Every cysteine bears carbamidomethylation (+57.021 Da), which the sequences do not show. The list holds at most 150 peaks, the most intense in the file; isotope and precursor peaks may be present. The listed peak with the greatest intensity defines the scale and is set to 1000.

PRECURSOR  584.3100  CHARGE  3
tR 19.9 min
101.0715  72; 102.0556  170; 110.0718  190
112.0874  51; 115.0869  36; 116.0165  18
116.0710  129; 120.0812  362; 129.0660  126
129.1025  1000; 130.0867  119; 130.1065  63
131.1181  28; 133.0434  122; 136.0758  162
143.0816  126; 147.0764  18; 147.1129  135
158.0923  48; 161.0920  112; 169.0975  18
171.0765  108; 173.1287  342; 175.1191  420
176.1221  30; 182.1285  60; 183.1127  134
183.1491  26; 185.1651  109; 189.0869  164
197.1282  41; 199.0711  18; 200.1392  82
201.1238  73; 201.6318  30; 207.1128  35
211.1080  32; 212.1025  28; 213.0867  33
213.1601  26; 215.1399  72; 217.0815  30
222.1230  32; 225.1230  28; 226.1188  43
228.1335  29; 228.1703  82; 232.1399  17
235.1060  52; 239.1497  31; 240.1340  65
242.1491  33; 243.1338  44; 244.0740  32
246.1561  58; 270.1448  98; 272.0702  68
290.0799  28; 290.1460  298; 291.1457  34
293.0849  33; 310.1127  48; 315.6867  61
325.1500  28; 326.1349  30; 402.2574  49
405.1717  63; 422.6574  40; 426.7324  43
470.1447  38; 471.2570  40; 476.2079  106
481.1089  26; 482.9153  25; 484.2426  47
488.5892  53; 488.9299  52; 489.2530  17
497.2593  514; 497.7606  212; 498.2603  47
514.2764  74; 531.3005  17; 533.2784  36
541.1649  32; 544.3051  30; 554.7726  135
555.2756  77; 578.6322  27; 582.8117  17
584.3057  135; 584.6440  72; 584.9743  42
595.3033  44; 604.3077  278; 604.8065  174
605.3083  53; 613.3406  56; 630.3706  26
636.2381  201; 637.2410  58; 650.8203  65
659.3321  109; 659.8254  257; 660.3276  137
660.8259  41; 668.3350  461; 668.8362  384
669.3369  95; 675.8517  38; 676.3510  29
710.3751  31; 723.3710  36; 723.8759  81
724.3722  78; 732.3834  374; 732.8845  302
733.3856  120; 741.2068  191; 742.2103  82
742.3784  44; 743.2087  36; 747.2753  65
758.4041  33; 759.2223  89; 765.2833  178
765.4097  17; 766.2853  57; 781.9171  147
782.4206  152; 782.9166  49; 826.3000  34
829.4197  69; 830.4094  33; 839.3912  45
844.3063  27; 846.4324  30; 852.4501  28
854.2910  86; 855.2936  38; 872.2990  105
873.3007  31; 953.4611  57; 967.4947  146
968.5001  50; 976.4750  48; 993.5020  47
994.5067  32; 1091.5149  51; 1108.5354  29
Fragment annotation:
- 497.26: y(8)^2+
- 668.34: y(11)^2+
- 175.12: y(1)
- 668.84: y(11)^2+ isotope
- 732.38: y(12)^2+
- 120.08: immonium F
- 173.13: int. TV-CO
- 732.88: y(12)^2+ isotope
- 604.31: y(10)^2+
- 659.83: y(11)-NH3^2+
- 497.76: y(8)^2+ isotope
- 604.81: y(10)^2+ isotope
- 102.06: immonium E
- 189.09: b(2)
- 782.42: y(13)^2+ isotope
- 781.92: y(13)^2+
- 660.33: y(11)-NH3^2+ isotope
- 584.31: parent^3+
- 554.77: y(9)^2+
- 183.11: int. TV-H2O
- 733.39: y(12)^2+ 2nd isotope
- 161.09: a(2)
- 659.33: y(11)-H2O^2+
- 171.08: b(2)-H2O
- 270.14: b(3)-H2O
- 669.34: y(11)^2+ 2nd isotope
- 228.17: int. VK
- 200.14: int. QV-CO
- 723.88: y(12)-NH3^2+
- 724.37: y(12)-NH3^2+ isotope
- 555.28: y(9)^2+ isotope
- 514.28: y(4)-NH3
- 201.12: int. TV
- 101.07: immonium Q
- 584.64: parent^3+ isotope
- 829.42: y(7)-NH3
- 315.69: y(5)^2+
- 246.16: y(2)
- 613.34: y(5)-NH3
- 605.31: y(10)^2+ 2nd isotope
- 488.59: y(12)^3+
- 235.11: int. FS
- 1091.51: y(9)-NH3
- 112.09: immonium R-NH3
- 402.26: y(3)
- 782.92: y(13)^2+ 2nd isotope
- 976.48: y(8)-NH3
- 158.09: y(1)-NH3
- 993.50: y(8)
- 498.26: y(8)^2+ 2nd isotope
- 742.38: y(6)-NH3
- 595.30: y(10)-H2O^2+
- 584.97: parent^3+ 2nd isotope
- 660.83: y(11)-NH3^2+ 2nd isotope
- 471.26: int. KQVD
- 723.37: y(12)-H2O^2+
- 207.11: int. FS-CO
- 758.40: b(7)
- 994.51: y(8) isotope
- 201.63: y(3)^2+
- 176.12: y(1) isotope
- 217.08: int. SE
- 544.31: b(5)
- 228.13: int. QV
- 1108.54: y(9)
- 578.63: parent-NH3^3+
- 630.37: y(5)
- 199.07: int. SE-H2O
- 531.30: y(4)
Plausible peptides: {"STVKQVDFSEVERAR": "99%"}
Calculated mass: 1749.9010 Da | Precursor mass error: +4.1 ppm | Explained intensity: 57% | Cleavages seen: 11 of 14 | From protein: Plasminogen activator inhibitor 1 (SERPINE1, P05121) | Residues: 142-156 | Protein's organism: Homo sapiens | Observed mass: 1749.908 Da | Stretches of unproven order: S1-T2, F8-E10

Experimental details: The sample originates from Homo sapiens. Conditions of this sample: strain: HUVEC (primary human umbilical vein endothelial cells); treatment: untreated; method: shotgun LC-MS/MS, Q Exactive. Digestion: trypsin. Fragmentation was done with HCD.